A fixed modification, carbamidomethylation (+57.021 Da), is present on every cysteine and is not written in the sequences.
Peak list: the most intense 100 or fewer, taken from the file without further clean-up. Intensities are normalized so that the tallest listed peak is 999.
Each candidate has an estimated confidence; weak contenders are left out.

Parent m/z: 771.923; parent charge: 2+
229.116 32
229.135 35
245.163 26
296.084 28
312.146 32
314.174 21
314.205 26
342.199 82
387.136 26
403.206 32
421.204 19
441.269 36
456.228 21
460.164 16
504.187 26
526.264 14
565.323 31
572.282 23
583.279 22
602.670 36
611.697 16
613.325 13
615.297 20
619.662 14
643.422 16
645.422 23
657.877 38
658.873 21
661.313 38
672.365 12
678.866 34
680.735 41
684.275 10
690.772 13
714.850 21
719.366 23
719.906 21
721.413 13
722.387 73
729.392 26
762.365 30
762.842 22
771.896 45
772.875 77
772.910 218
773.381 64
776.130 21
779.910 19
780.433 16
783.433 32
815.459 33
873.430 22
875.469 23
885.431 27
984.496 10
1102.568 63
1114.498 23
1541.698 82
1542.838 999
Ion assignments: y5+ 643.422, y7+ +GD 815.459, y10+ +TGE 1102.568, y12++ +LV 657.877, y13++ +E 722.387, b2+ +VE 229.116, b3+ +L 342.199, b4+ +V 441.269, y9-NH3+ 984.496, a3+ 314.205, prec+ 1542.838
Shortlist:
  VELVTGEGDRLNLK - probable, 90%
Mods: none | Molecular formula: C66H115N19O23 | Monoisotopic mass: 1541.8413 Da | Intensity explained: 49% | Precursor neutral mass: 1541.831 Da

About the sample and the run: The digestion used trypsin.